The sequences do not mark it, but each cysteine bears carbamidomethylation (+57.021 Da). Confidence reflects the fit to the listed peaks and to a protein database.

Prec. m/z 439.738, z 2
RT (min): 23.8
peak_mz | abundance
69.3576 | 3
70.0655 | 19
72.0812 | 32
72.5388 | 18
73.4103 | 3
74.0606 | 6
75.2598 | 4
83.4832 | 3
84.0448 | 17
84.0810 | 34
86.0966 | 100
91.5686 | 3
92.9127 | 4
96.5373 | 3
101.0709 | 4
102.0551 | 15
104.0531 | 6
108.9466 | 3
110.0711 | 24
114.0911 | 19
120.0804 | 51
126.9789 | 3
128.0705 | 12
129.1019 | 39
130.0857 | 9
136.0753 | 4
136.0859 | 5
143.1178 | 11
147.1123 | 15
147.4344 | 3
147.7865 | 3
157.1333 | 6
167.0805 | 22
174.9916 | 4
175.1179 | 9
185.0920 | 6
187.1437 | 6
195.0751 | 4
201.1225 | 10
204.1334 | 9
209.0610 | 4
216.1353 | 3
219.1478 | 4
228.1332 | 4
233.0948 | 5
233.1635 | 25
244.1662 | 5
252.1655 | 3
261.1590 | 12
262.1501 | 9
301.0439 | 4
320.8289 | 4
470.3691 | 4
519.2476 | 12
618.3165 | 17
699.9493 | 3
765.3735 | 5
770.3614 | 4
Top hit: LFVQESR
Probability: 0.95
Intensity explained: 45%
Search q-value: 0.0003
Fragment matches: 72.0812 [imm(V)]; 84.0448 [imm(E-18)]; 86.0966 [imm(L/I)]; 101.0709 [imm(Q)]; 102.0551 [imm(E)]; 120.0804 [imm(F)]; 175.1179 [y1]; 233.1635 [a2]; 261.1590 [b2]; 262.1501 [y2]; 519.2476 [y4]; 618.3165 [y5]; 765.3735 [y6]

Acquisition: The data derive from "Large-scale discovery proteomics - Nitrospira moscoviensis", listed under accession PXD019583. The sample is from Nitrospira moscoviensis. Peptides were produced with trypsin as the protease. Acquisition instrument: Q Exactive.